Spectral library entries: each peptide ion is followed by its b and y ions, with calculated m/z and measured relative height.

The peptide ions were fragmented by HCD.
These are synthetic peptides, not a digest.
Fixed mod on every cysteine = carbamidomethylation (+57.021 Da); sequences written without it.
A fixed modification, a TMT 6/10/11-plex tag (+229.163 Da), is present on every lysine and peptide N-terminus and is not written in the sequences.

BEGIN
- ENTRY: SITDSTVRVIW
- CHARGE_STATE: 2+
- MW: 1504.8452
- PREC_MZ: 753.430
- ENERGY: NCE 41
|ProductMz|INTENSITY|Ion|
|-----|-----|-----|
|205.097|21|y1|
|317.202|65|b1|
|318.181|6|y2|
|430.286|32|b2|
|531.334|31|b3|
|545.309|68|b8^2|
|573.351|10|y4|
|594.843|12|b9^2|
|646.361|100|b4|
|651.385|8|b10^2|
|672.419|10|y5|
|733.393|38|b5|
|773.467|7|y6|
|834.441|58|b6|
|860.499|92|y7|
|933.509|19|b7|
|975.526|9|y8|
|1076.573|18|y9|
|1189.658|10|y10|
END

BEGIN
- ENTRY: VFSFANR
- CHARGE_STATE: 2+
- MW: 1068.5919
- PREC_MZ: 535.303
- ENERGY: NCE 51
|ProductMz|INTENSITY|Ion|
|-----|-----|-----|
|175.119|100|y1|
|289.162|9|y2|
|329.239|75|b1|
|360.199|12|y3|
|476.307|63|b2|
|507.267|9|y4|
|563.339|66|b3|
|594.299|7|y5|
|710.407|9|b4|
|741.368|8|y6|
END

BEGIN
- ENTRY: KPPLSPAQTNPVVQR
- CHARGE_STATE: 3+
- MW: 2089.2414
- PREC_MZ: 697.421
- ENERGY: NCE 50
|ProductMz|INTENSITY|Ion|
|-----|-----|-----|
|175.119|80|y1|
|294.218|49|b1^2|
|299.687|2|y5^2|
|303.178|24|y2|
|342.744|47|b2^2|
|391.270|7|b3^2|
|402.246|21|y3|
|447.812|29|b4^2|
|491.328|42|b5^2|
|501.314|9|y4|
|539.855|3|b6^2|
|575.373|18|b7^2|
|587.428|100|b1|
|598.367|54|y5|
|639.403|6|b8^2|
|684.481|7|b2|
|712.410|14|y6|
|813.458|17|y7|
|894.618|4|b4|
|941.516|7|y8|
|981.650|5|b5|
|1012.553|9|y9|
|1109.606|11|y10|
|1149.740|2|b7|
|1196.638|5|y11|
|1309.722|3|y12|
END

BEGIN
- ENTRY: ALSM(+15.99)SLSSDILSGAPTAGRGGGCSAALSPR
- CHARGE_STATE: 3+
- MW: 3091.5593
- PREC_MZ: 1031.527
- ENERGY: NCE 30
|ProductMz|INTENSITY|Ion|
|-----|-----|-----|
|301.207|14|b1|
|414.291|14|b2|
|978.508|100|y21^2|
|1022.539|14|b8|
|1123.053|14|y24^2|
|1137.566|29|b9|
END

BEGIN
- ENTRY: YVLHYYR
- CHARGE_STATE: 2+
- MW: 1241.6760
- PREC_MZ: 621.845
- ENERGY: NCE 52
|ProductMz|INTENSITY|Ion|
|-----|-----|-----|
|175.119|45|y1|
|338.182|14|y2|
|393.234|100|b1|
|492.302|95|b2|
|501.246|6|y3|
|605.386|37|b3|
|638.305|3|y4|
|742.445|1|b4|
|751.389|1|y5|
END

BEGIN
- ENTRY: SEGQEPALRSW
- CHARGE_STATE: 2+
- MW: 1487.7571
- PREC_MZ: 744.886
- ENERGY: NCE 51
|ProductMz|INTENSITY|Ion|
|-----|-----|-----|
|205.097|20|y1|
|292.129|27|y2|
|317.202|41|b1|
|446.245|58|b2|
|448.230|5|y3|
|503.266|67|b3|
|561.314|5|y4|
|631.325|100|b4|
|729.404|25|y6|
|760.367|73|b5|
|857.420|24|b6|
|858.447|7|y7|
|928.457|7|b7|
|986.505|3|y8|
|1043.527|4|y9|
END

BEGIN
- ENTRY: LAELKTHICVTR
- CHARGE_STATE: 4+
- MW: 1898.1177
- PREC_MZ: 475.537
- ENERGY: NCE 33
|ProductMz|INTENSITY|Ion|
|-----|-----|-----|
|175.119|17|y1|
|276.167|6|y2|
|324.679|8|y5^2|
|343.254|6|b1|
|375.235|21|y3|
|393.208|11|y6^2|
|414.291|9|b2|
|417.932|19|b7^3|
|443.732|5|y7^2|
|452.938|6|y9^3|
|455.627|2|b8^3|
|507.342|72|b5^2|
|508.971|10|b9^3|
|519.631|2|y11^3|
|535.266|100|y4|
|543.334|25|b3|
|557.865|99|b6^2|
|575.676|6|b11^3|
|622.361|3|y8^2|
|626.395|48|b7^2|
|648.350|58|y5|
|656.418|3|b4|
|743.424|2|y10^2|
|778.943|3|y11^2|
|785.409|10|y6|
|886.456|5|y7|
END

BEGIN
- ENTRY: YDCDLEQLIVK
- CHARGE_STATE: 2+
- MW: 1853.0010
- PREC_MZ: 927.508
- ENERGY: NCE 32
|ProductMz|INTENSITY|Ion|
|-----|-----|-----|
|376.276|100|y1|
|393.234|27|b1|
|475.344|66|y2|
|508.260|58|b2|
|588.428|37|y3|
|668.291|7|b3|
|701.512|18|y4|
|783.318|64|b4|
|829.571|20|y5|
|896.402|20|b5|
|958.613|12|y6|
|1025.445|25|b6|
|1071.698|23|y7|
|1153.503|23|b7|
|1186.724|4|y8|
|1266.587|22|b8|
|1346.755|11|y9|
|1379.671|18|b9|
|1461.782|6|y10|
|1478.740|10|b10|
END